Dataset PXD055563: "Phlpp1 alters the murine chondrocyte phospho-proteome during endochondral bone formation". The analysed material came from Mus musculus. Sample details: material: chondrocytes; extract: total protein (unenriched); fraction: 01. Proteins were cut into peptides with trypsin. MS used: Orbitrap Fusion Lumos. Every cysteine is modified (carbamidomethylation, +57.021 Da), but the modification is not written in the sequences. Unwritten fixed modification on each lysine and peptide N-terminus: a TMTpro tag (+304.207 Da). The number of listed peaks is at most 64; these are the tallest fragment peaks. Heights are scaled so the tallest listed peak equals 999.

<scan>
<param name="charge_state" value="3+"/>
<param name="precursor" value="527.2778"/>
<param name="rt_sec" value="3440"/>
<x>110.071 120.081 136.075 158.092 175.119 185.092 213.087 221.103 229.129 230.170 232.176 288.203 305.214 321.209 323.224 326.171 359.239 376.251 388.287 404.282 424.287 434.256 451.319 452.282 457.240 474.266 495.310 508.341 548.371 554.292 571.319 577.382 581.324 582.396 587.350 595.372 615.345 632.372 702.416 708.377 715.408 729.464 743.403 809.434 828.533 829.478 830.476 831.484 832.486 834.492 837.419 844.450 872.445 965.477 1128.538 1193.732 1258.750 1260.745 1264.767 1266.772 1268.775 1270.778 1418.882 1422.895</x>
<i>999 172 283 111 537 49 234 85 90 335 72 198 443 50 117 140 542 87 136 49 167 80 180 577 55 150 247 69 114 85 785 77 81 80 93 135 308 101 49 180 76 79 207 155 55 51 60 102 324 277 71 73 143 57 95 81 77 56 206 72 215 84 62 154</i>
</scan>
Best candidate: FYQEHPDLAR [firm]
Formula: C66[13C]7H107N17[15N]2O20
Calculated mass: 1578.8115 Da
Mass error: +0.0 ppm
Cleavages seen: 8 of 9
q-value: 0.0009
Peptide ends: one end was not made by the enzyme
Order not shown by the fragments: L8-A9
Matched peaks: 110.071 is immonium H; 120.081 is immonium F; 136.075 is immonium Y; 158.092 is y1-17; 175.119 is y1; 185.092 is internal PD-28; 213.087 is internal PD; 229.129 is y2-17; 305.214 is tag ion; 326.171 is internal PDL; 359.239 is y3; 424.287 is a1; 452.282 is b1; 457.240 is y4-17; 474.266 is y4; 554.292 is y5-17; 571.319 is y5; 587.350 is a2; 615.345 is b2; 708.377 is y6; 715.408 is a3; 743.403 is b3; 837.419 is y7; 844.450 is a4; 872.445 is b4; 965.477 is y8; 1128.538 is y9